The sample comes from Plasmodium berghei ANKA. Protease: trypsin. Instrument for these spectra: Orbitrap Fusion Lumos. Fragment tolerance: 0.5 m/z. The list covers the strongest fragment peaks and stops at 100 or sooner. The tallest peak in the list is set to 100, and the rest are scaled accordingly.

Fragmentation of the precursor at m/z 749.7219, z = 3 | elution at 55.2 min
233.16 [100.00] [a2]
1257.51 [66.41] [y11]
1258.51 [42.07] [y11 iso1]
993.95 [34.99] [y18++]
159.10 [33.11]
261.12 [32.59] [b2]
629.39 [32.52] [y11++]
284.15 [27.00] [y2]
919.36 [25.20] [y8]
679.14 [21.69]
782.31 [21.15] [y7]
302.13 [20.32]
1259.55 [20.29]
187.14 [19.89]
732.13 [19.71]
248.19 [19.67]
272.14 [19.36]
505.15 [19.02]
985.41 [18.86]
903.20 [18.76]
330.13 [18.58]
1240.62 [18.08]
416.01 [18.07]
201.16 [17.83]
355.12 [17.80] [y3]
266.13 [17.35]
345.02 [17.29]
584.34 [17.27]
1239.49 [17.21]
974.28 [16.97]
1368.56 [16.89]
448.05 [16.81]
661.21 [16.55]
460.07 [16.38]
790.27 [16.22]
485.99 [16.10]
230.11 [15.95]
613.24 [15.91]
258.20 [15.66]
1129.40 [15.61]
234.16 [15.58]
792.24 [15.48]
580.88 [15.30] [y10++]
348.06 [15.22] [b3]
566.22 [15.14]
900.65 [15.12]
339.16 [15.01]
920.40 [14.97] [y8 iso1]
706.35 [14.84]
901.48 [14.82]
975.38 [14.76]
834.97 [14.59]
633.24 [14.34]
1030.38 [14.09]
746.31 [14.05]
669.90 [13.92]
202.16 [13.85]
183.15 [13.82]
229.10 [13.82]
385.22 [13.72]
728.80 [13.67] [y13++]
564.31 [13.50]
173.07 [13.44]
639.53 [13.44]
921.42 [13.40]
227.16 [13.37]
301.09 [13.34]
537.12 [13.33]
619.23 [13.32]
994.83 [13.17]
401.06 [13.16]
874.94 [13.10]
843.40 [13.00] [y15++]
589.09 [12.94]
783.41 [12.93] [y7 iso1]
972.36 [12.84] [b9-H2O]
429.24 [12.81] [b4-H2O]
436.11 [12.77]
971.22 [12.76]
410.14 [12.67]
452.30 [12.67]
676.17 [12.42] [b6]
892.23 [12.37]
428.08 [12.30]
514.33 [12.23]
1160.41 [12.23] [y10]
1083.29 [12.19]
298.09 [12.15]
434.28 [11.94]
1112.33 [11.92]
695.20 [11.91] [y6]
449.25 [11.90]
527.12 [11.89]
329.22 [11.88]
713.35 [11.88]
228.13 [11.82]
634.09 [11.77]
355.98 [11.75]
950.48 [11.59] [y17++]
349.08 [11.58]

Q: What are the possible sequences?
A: FISVDNDAQPLQHSLNIAHK 99%

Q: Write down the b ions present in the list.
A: b2, b3 and b6.

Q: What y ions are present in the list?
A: y2, y3, y6, y7, y8, y10, y11, y13, y15, y17 and y18.

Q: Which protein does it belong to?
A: Erythrocyte membrane antigen 1 (PBANKA_1000600, A0A509AKD8), residues 136 to 155.

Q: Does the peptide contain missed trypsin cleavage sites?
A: Zero.